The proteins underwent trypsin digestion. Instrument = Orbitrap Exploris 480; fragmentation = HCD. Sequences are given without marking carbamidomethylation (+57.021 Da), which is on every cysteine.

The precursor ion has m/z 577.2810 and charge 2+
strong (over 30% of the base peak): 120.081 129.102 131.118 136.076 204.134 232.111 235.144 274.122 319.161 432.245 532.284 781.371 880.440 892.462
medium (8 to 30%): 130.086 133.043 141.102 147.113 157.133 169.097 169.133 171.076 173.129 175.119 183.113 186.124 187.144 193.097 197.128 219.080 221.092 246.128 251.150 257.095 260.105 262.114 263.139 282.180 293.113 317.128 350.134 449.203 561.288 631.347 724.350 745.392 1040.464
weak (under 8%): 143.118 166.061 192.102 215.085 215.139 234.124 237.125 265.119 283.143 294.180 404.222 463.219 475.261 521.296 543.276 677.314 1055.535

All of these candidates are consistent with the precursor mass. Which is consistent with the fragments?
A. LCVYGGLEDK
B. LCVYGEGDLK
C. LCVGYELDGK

C fits best. Looking at matched b and y ions, we get 6 for A, 7 for B and 10 for C.

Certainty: very strong
What each peak is: {"147.113": "y1", "204.134": "y2", "319.161": "y3", "432.245": "y4", "561.288": "y5", "724.350": "y6", "781.371": "y7", "880.440": "y8", "1040.464": "y9", "274.122": "b2", "129.102": "y1-H2O", "130.086": "y1-NH3", "186.124": "y2-H2O", "543.276": "y5-H2O", "246.128": "a2", "193.097": "int GY-CO", "221.092": "int GY", "232.111": "int CV-CO", "260.105": "int CV", "265.119": "int YE-CO", "293.113": "int YE", "317.128": "int CVG", "350.134": "int GYE", "449.203": "int VGYE", "463.219": "int GYEL", "133.043": "imm. C(cam)", "136.076": "imm. Y"}